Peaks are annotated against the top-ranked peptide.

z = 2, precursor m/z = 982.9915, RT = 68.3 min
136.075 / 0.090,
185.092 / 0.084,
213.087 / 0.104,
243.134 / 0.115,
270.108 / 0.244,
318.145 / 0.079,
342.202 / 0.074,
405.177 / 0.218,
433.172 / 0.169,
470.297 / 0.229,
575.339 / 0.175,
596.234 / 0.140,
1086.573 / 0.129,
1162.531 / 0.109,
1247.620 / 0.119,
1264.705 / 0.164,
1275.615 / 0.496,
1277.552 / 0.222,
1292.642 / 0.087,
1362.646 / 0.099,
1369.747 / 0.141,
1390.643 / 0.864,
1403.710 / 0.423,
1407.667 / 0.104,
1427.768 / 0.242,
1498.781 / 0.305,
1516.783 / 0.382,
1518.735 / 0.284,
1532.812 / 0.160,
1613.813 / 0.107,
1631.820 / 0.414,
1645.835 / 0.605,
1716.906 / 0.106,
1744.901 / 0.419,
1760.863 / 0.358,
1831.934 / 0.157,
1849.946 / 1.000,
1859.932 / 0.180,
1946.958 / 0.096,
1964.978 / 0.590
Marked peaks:
575.34: y5
1369.75: y11
1532.81: y12
1849.95: y15
213.09: b2
270.11: b3
433.17: b4
596.23: b5
1277.55: b10
1390.64: b11
1518.74: b12
1631.82: b13
1760.86: b14
1859.93: b15
1831.93: y15-H2O
1613.81: b13-H2O
185.09: a2
405.18: a4
1362.65: a11
1964.98: p
243.13: int. IE
318.15: int. PGY
342.20: int. IEV
470.30: int. KIEV
136.08: imm. Y
Best hit: DPGYYTYRNFLKIEVS [0.99]
Mods: none | Molecular formula: C92H133N21O27 | Theoretical neutral mass: 1963.9680 Da | Precursor mass error: +0.2 ppm | Matched intensity: 62% | Bonds covered: 11 of 15 | From protein: Receptor for retinol uptake STRA6 (STRA6, Q9BX79) | Residues: 560-575 | Protein's organism: Homo sapiens | Observed mass: 1963.968 Da

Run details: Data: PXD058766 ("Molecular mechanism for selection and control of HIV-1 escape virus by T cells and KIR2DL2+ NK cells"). Species in the dataset: Homo sapiens and Human immunodeficiency virus 1. The study examines how HLA-C*12:02-restricted CD8+ T cells select an HIV-1 Pol escape mutant (PolV472A) and how KIR2DL2+ NK cells recognise cells infected with it. HLA class I immunopeptidomes were profiled from CD4.221-C*12:02 cells infected with wild-type NL4-3 or the PolV472A mutant virus, each sample split into odd and even HPLC fraction pools. The sample: strain: CD4.221-C*12:02; material: B lymphoblastoid cells; treatment: HIV-1 NL4-3 PolV472A infection; genotype: virus Pol V472A mutant; time: 3 days post infection; extract: HLA class I peptides (W6/32 immunoprecipitation); fraction: even fraction pool. Data were acquired on peptides that had not been treated with a protease. The data come from Q Exactive HF.